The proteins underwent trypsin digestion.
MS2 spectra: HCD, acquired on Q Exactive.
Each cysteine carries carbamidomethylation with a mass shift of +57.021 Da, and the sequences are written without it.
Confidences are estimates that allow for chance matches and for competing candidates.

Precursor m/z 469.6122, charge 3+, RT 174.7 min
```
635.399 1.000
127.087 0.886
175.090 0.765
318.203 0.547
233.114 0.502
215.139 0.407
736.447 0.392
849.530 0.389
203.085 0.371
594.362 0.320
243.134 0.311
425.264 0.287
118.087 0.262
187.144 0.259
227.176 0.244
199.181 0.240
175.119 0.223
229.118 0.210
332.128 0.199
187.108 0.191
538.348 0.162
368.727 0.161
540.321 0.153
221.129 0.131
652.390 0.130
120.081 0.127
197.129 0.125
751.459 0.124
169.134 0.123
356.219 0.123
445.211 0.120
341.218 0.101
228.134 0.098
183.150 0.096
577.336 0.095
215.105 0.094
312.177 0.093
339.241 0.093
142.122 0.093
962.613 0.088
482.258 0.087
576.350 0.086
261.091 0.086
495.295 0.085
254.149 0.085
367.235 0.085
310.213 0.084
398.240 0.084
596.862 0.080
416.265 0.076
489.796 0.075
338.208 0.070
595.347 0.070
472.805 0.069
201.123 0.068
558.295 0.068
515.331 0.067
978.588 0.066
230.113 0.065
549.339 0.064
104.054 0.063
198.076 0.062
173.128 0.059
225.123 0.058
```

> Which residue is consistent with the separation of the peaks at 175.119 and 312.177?
A difference of 137.058 is observed; it matches histidine (H), residue mass 137.059.

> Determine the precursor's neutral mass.
1405.815 Da [(m/z − 1.00728) × 3].

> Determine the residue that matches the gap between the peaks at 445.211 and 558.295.
Gap 113.084: leucine or isoleucine (L/I), residue mass 113.084.

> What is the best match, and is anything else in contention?
#1 AMELILTPIIHR	near certain

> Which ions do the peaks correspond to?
{"175.119": "y(1)", "312.177": "y(2)", "425.264": "y(3)", "538.348": "y(4)", "635.399": "y(5)", "318.203": "y(5)++", "736.447": "y(6)", "368.727": "y(6)++", "849.530": "y(7)", "962.613": "y(8)", "203.085": "b(2)", "332.128": "b(3)", "445.211": "b(4)", "558.295": "b(5)", "416.265": "y(7)-H2O++", "472.805": "y(8)-H2O++", "594.362": "y(10)-NH3++", "175.090": "a(2)", "187.144": "int. LT-CO", "197.129": "int. LT-H2O", "199.181": "int. LI-CO", "215.139": "int. LT", "225.123": "int. EL-H2O", "227.176": "int. LI", "243.134": "int. EL", "261.091": "int. ME", "338.208": "int. ELI-H2O", "356.219": "int. ELI", "104.054": "M immonium"}

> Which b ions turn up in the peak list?
b2, b3, b4 and b5.

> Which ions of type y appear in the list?
y1, y2, y3, y4, y5, y6, y7 and y8.

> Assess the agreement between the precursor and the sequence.
m/z calculated: 469.6111. Resulting error: +2.3 ppm.

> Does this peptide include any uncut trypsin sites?
No.